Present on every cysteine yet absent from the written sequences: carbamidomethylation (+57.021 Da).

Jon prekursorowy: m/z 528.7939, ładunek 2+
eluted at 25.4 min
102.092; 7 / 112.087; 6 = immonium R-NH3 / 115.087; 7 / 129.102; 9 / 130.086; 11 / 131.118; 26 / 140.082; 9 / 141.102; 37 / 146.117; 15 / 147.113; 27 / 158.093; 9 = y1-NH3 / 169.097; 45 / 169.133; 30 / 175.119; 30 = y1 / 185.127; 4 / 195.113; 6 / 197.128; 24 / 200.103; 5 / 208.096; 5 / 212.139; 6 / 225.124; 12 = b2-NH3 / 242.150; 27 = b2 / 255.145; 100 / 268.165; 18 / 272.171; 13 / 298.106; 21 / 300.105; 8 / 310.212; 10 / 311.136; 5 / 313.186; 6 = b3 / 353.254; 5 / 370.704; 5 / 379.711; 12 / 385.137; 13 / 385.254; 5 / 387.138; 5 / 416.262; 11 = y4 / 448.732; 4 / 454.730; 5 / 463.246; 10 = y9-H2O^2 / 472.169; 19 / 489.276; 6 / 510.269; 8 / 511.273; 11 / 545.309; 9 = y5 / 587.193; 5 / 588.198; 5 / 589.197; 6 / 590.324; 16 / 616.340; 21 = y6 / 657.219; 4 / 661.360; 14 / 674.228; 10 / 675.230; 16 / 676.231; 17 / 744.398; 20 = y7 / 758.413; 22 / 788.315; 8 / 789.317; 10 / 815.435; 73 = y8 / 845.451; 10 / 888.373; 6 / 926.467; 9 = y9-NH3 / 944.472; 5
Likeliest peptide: LQAQAEAAVR (confidence 0.99)
Modified residues: none | Chemical formula: C44H77N15O15 | Monoisotopic mass: 1055.5724 Da | Error: +0.8 ppm | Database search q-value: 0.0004

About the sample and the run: Enzyme used for proteolysis: trypsin.